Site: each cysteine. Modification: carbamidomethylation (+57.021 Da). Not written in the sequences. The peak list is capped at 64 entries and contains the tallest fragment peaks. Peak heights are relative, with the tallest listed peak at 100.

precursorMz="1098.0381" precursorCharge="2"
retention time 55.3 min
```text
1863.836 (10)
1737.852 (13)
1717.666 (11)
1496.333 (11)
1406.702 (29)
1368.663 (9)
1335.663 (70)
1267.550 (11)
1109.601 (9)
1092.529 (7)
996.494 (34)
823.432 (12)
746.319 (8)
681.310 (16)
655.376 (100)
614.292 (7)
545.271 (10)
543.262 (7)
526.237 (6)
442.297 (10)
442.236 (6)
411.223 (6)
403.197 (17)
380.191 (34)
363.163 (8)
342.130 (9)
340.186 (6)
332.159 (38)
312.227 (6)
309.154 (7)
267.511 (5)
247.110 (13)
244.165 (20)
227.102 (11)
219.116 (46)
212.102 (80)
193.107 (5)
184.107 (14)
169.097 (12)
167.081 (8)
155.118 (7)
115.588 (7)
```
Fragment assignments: 244.17 y2, 655.38 y6, 996.49 y9, 1109.60 y10, 1335.66 y12, 1406.70 y13, 1737.85 y16, 247.11 b2, 442.24 y4-NH3, 219.12 a2, 169.10 int. PA, 184.11 int. PN-CO, 212.10 int. PN, 227.10 int. PE, 309.15 int. PNP, 332.16 int. PAY, 340.19 int. PEL, 342.13 int. PED, 380.19 int. PNPA, 403.20 int. PAYA, 411.22 int. APEL, 614.29 int. PNPAYA, 681.31 int. PELPED
First choice: M(+15.99)VPNPAYAPELPEDPVTNPK
Posterior probability: 90%
Calculated mass: 2194.0616 Da | Precursor error: +0.0 ppm | Intensity explained: 79% | Cleavages seen: 8 of 19 | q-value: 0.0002 | Measured neutral mass: 2194.062 Da | Order taken from the database: M1-V2, P3-N4, P5-Y7, P9-E10, P12-D14, P15-N18, P19-K20

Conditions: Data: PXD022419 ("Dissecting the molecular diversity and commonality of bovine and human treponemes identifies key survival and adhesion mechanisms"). Recorded for this sample: material: cell pellet. Enzymatic digestion was performed using trypsin. The spectra were recorded on Q Exactive.